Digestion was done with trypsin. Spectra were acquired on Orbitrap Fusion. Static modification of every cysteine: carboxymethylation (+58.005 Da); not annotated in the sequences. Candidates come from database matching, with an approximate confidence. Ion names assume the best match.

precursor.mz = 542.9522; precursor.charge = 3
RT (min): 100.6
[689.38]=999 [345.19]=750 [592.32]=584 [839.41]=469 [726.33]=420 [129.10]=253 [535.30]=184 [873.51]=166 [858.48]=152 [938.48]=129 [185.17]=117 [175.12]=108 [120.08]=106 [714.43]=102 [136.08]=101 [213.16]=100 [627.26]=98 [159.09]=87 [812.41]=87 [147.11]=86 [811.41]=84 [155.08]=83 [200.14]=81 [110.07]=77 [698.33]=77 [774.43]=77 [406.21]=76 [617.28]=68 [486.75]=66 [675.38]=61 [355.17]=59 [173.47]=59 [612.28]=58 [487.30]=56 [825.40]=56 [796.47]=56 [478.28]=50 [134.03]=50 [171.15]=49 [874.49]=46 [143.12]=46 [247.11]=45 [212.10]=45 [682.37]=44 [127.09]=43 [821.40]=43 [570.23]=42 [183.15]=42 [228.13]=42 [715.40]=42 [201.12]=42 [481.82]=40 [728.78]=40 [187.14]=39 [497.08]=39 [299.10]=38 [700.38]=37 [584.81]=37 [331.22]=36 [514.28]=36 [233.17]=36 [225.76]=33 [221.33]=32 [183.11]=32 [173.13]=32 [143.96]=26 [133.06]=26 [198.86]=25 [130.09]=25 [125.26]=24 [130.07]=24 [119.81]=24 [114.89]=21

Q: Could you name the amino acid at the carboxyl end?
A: R = arginine.

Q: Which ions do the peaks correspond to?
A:
imm H 110.07
imm F 120.08
int PG-CO 127.09
int PG 155.08
y1 175.12
int VL-CO 185.17
int PGG 212.10
int VL 213.16
a2 247.11
y7++ 345.19
y4 478.28
y5 535.30
b5 570.23
y6 592.32
b6 627.26
y7 689.38
a7 698.33
b7 726.33
a8 811.41
a8 isotope 812.41
b8-H2O 821.40
b8 839.41
b9 938.48

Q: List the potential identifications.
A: LCSAHGVLVPGGFGVR (confidence 0.98)

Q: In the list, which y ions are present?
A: y1, y4, y5, y6 and y7.

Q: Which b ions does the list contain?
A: b5, b6, b7, b8 and b9.